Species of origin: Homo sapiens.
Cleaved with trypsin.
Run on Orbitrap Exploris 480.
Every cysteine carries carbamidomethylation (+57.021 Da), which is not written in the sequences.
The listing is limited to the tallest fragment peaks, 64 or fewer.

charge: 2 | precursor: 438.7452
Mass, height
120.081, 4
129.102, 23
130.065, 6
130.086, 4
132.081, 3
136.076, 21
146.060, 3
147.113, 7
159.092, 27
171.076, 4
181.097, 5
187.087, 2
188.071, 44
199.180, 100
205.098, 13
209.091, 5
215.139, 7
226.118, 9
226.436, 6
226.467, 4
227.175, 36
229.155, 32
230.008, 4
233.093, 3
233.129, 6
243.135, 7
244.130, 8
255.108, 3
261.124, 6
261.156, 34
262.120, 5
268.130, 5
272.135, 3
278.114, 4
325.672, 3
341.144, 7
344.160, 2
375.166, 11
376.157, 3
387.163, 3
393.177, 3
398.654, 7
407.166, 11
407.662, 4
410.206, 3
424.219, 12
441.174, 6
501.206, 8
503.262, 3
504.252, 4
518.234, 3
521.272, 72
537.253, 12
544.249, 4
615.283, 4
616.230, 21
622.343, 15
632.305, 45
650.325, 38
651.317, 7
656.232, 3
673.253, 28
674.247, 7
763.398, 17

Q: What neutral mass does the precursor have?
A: A neutral mass of 875.476 Da follows from (m/z − 1.00728) × 2.

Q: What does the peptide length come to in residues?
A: 7 residues.

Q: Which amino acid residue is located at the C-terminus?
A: Lysine, written K.

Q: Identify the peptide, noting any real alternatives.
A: LLEPYNK - almost certain

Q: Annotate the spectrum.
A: [(147.113, "y1"), (261.156, "y2"), (424.219, "y3"), (521.272, "y4"), (763.398, "y6"), (227.175, "b2"), (129.102, "y1-H2O"), (130.086, "y1-NH3"), (244.130, "y2-NH3"), (503.262, "y4-H2O"), (632.305, "y5-H2O"), (199.180, "a2"), (215.139, "int(LE-CO)"), (233.129, "int(PY-CO)"), (243.135, "int(LE)"), (261.124, "int(PY)"), (278.114, "int(YN)"), (375.166, "int(PYN)"), (136.076, "imm Y")]

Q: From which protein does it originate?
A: Myosin-9 (MYH9, P35579), residues 293 to 299.